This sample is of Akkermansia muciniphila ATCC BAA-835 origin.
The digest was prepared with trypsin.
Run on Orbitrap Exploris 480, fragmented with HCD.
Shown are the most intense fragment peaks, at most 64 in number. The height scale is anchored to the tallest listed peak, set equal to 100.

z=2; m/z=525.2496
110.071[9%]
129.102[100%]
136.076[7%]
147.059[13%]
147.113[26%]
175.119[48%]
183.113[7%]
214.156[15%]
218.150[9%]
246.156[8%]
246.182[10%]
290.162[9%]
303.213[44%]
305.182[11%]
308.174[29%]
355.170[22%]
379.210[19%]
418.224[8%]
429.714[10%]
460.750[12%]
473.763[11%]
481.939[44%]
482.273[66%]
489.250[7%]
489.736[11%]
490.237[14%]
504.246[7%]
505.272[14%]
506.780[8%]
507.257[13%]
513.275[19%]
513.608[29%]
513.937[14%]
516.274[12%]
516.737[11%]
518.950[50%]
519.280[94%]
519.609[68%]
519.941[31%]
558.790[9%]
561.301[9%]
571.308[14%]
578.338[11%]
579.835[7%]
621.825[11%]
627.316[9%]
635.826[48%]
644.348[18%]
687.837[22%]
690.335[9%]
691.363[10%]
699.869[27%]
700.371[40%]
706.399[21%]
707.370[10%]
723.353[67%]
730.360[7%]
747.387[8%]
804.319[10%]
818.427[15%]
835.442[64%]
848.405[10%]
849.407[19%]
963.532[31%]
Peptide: ACQEKDEVK
Certainty: 0.90
Explained intensity: 14% | Bonds covered: 4 of 8 | Protein: L-glutamate gamma-semialdehyde dehydrogenase (Amuc_2066, B2UPA5) | Protein's organism: Akkermansia muciniphila | Measured neutral mass: 1048.485 Da | Residues whose order the peaks leave open: C2-Q3, E4-E7
Fragment annotation: 129.102 y1-H2O, 147.059 a2, 147.113 y1, 246.182 y2, 429.714 y7-NH3²⁺, 489.736 y8²⁺, 516.737 prec-NH3²⁺, 730.360 y6-NH3, 747.387 y6, 804.319 b7